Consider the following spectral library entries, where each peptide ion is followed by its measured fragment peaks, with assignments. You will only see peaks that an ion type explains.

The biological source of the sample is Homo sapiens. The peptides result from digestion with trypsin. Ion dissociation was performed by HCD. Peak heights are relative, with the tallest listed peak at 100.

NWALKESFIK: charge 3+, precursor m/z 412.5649
[
add_peak(120.081, 71) [Imm-F]
add_peak(129.102, 100) [y1-H2O]
add_peak(130.086, 38) [y1-NH3]
add_peak(147.113, 41) [y1]
add_peak(159.092, 31) [Imm-W]
add_peak(235.108, 8) [int. SF]
add_peak(260.196, 9) [y2]
add_peak(273.134, 24) [a2]
add_peak(364.150, 5) [int. ESF]
add_peak(367.706, 6) [y6-NH3++]
add_peak(432.762, 8) [y7++]
add_peak(468.282, 17) [y8++]
add_peak(494.296, 7) [y4]
add_peak(605.326, 19) [y5-H2O]
add_peak(623.338, 25) [y5]
add_peak(751.427, 27) [y6]
]
Confidence: 0.99

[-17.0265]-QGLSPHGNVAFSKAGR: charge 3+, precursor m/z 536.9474
[
add_peak(110.072, 19) [Imm-H]
add_peak(120.081, 70) [Imm-F]
add_peak(175.119, 22) [y1]
add_peak(216.136, 13) [int. SK]
add_peak(254.150, 11) [a3]
add_peak(259.656, 14) [y5++]
add_peak(282.145, 11) [b3]
add_peak(303.178, 46) [y3]
add_peak(333.191, 22) [y6++]
add_peak(368.709, 10) [y7++]
add_peak(431.274, 30) [y4]
add_peak(503.775, 12) [y10++]
add_peak(518.306, 83) [y5]
add_peak(531.275, 12) [parent-NH3+++]
add_peak(572.308, 33) [y11++]
add_peak(603.292, 13) [b6]
add_peak(620.832, 24) [y12++]
add_peak(665.374, 100) [y6]
add_peak(736.412, 28) [y7]
add_peak(774.355, 58) [b8]
add_peak(873.424, 68) [b9]
add_peak(944.462, 45) [b10]
]
Confidence: 0.99

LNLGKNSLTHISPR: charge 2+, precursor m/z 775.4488
[
add_peak(175.120, 21) [y1]
add_peak(186.124, 18) [int. GK]
add_peak(201.126, 13) [int. SL]
add_peak(211.109, 12) [b2-NH3]
add_peak(228.136, 100) [b2]
add_peak(272.172, 26) [y2]
add_peak(359.206, 80) [y3]
add_peak(472.288, 17) [y4]
add_peak(605.341, 16) [y11++]
add_peak(609.351, 66) [y5]
add_peak(710.397, 83) [y6]
add_peak(823.482, 21) [y7]
add_peak(910.507, 98) [y8]
add_peak(1024.558, 99) [y9]
add_peak(1209.675, 52) [y11]
]
Confidence: 0.99